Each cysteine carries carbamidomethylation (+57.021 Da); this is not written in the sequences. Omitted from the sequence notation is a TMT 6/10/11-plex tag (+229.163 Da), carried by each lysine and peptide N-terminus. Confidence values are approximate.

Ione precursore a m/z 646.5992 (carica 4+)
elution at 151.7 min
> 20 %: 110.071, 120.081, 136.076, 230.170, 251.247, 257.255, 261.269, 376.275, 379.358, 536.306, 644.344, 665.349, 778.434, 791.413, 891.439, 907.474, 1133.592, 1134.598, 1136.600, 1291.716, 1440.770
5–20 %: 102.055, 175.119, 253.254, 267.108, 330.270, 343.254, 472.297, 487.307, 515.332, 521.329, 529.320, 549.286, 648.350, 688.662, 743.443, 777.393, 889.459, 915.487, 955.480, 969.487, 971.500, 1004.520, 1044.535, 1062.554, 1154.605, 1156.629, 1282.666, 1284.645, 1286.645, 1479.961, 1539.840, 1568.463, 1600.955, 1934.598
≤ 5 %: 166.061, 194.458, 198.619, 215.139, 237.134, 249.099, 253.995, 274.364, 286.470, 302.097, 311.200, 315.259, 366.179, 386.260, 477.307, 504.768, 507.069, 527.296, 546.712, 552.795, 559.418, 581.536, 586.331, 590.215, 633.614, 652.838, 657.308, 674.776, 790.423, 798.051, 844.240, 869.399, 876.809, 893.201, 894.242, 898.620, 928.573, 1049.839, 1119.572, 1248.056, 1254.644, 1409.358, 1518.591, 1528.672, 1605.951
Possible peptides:
1) IEGDFYKEVHELECK (prob. 99%)
Mods: only the fixed ones | Molecular formula: C108[13C]12H186N23[15N]3O34S | Precursor mass error: +0.7 ppm | Share of listed intensity explained: 43% | Bond coverage: 12 of 14 | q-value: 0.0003
Matched peaks:
102.055: Imm-E
110.071: Imm-H
120.081: Imm-F
136.076: Imm-Y
230.170: whole tag
302.097: internal EGD
315.259: a1
343.254: b1
366.179: internal EVH
376.275: y1
472.297: b2
529.320: b3
536.306: y2
644.344: b4
665.349: y3
778.434: y4
791.413: b5
889.459: y5-H2O
907.474: y5
1044.535: y6
1254.644: y8-H2O
1440.770: b8
1539.840: b9

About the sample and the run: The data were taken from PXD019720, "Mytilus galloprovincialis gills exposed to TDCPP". The analysed material came from Mytilus galloprovincialis. For digestion, trypsin was used. Spectrometer: LTQ Orbitrap Elite.